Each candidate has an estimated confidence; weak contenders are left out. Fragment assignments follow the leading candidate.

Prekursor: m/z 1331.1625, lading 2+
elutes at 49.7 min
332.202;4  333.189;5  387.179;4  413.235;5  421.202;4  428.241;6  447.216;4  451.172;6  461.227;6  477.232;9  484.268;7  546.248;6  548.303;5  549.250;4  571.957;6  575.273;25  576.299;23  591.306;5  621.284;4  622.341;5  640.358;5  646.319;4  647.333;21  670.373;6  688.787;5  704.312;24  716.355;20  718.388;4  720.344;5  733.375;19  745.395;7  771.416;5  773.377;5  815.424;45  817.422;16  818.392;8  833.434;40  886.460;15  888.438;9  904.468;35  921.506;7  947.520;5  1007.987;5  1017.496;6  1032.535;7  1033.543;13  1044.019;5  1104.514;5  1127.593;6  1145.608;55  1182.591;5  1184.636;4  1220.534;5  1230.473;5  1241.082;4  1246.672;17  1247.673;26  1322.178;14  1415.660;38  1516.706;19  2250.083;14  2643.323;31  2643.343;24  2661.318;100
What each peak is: 413.235: b4; 421.202: int YASV; 461.227: y4; 477.232: int EIYA; 548.303: a5; 575.273: y5; 576.299: b5; 647.333: b6; 704.312: y6; 716.355: b7-H2O; 815.424: b8-H2O; 833.434: b8; 886.460: b9-H2O; 888.438: y8; 904.468: b9; 1007.987: y19^2; 1017.496: y9; 1032.535: b10; 1104.514: y10; 1127.593: b11-H2O; 1145.608: b11; 1246.672: b12; 1322.178: precursor-H2O^2; 1415.660: y13; 1516.706: y14; 2661.318: precursor
First choice: AVEIYASVAQLTPVDSEALENEANK (99%)
Modified residues: none; Chemical formula: C115H185N29O43; Mass error: -2.9 ppm; Share of listed intensity explained: 65%; From protein: Laminin subunit gamma-1 (Lamc1, P02468); Location: 1262-1286; Order taken from the database: A1-I4, S7-V8, P13-D15, A18-L19, E22-K25

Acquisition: This one is from Mus musculus. The sample: strain: C57BL/6; material: lung; extract: extracellular matrix. Digest: trypsin. Measured on Q Exactive HF.